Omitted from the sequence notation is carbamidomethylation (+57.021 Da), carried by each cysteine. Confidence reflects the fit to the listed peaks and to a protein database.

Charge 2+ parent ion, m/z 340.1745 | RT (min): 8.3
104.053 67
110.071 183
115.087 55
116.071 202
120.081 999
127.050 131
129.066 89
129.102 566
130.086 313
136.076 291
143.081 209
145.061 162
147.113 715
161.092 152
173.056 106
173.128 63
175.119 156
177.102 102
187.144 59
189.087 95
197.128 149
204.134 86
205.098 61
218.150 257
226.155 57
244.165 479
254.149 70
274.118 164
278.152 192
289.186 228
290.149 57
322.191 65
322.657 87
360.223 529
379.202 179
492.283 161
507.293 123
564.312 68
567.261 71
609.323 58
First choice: DGFAAAK
Confidence: confident, 99%
Modified residues: none
Molecular formula: C30H46N8O10
Precursor error: +1.1 ppm
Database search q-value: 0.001
Labelled peaks:
internal AA-28: 115.087
immonium F: 120.081
y1-18: 129.102
y1-17: 130.086
internal AA: 143.081
a2: 145.061
y1: 147.113
b2: 173.056
internal GF-28: 177.102
internal GF: 205.098
y2: 218.150
y5^2: 254.149
y3: 289.186
internal FAA: 290.149
y4: 360.223
y5: 507.293
y6: 564.312

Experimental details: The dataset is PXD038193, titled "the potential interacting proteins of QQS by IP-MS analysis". The biological material was derived from Arabidopsis thaliana. Sample conditions: material: anthers; time: flower stage 12-15; genotype: QQS overexpression (35S:QQS-Flag); extract: anti-FLAG immunoprecipitation. Peptides were produced with trypsin as the protease. Fragmentation by HCD; spectra measured on LTQ.